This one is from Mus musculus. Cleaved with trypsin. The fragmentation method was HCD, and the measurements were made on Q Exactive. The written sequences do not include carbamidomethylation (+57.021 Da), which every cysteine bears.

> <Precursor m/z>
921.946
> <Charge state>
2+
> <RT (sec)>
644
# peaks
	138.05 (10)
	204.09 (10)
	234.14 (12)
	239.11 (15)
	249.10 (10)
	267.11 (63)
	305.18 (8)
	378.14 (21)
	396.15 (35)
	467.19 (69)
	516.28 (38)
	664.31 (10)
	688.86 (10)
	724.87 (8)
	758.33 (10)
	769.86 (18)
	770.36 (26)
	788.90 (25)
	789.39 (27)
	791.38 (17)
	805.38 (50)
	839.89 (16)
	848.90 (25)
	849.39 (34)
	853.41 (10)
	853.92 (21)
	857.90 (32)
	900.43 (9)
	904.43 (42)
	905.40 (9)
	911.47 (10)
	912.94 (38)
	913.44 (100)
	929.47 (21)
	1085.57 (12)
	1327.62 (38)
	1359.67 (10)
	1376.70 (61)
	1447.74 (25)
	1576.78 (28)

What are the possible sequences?
#1 HEEAPGHRPTTNPNASK, probability 99%

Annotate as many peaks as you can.
234.14 → y2
239.11 → a2
249.10 → b2-H2O
267.11 → b2
305.18 → y3
378.14 → b3-H2O
396.15 → b3
467.19 → b4
516.28 → y5
664.31 → b12++
688.86 → y13++
758.33 → b7
769.86 → b14++
770.36 → b14++ isotope
788.90 → y15++
805.38 → b15++
839.89 → b16-H2O++
848.90 → b16++
849.39 → b16++ isotope
853.41 → y16++
911.47 → y9-H2O
912.94 → precursor-H2O++
913.44 → precursor-NH3++
929.47 → y9
1085.57 → y10
1327.62 → b12
1359.67 → y13-NH3
1376.70 → y13
1447.74 → y14
1576.78 → y15

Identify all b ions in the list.
b2, b3, b4, b7, b12, b14, b15 and b16.

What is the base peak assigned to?
At m/z 913.44 the ion is precursor-NH3++, which denotes the whole peptide after loss of ammonia.

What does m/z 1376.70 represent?
That's y13 at m/z 1376.70, in other words the last 13 residues (PGHRPTTNPNASK), charge 1+.